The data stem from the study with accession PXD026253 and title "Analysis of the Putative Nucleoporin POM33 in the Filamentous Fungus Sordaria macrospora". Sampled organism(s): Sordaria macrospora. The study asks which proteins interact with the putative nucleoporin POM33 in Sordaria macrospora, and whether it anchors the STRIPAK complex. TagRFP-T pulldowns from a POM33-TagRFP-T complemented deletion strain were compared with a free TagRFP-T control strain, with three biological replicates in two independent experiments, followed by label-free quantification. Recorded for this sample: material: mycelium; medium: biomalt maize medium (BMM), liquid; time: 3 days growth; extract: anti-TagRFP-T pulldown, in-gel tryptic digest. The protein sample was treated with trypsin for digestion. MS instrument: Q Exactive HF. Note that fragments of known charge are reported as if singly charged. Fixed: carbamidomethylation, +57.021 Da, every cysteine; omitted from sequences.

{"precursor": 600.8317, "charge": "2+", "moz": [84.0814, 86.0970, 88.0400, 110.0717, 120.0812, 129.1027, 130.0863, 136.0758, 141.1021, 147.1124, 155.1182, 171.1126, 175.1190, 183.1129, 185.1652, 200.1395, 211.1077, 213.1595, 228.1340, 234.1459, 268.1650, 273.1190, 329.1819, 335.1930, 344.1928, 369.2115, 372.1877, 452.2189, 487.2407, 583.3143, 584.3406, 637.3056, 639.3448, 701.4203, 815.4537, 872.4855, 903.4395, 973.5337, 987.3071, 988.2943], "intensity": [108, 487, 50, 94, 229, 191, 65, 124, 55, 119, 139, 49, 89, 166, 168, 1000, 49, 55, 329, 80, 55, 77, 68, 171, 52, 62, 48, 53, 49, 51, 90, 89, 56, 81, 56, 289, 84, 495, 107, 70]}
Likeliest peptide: NLTGNVPGITSK
P(correct): 99%
Modified residues: none; Chemical formula: C51H89N15O18; Explained intensity: 68%; Bonds covered: 6 of 11; Protein match: GDP-Man:Man(3)GlcNAc(2)-PP-Dol alpha-1,2-mannosyltransferase (SMACR_06770, A0A8S8ZJU6); Location: 315-326; Order not shown by the fragments: N1-L2, G4-N5, V6-I9
Assignments:
200.1395,a2
973.5337,y10
86.0970,immonium L/I
228.1340,b2
872.4855,y9
129.1027,y1-18
335.1930,y3
147.1124,y1
84.0814,immonium K-17
584.3406,y6-18
701.4203,y7
234.1459,y2
273.1190,internal TGN
329.1819,b3
130.0863,y1-17
369.2115,internal PGIT
268.1650,internal PGI
211.1077,b2-17
171.1126,internal GI
372.1877,internal TGNV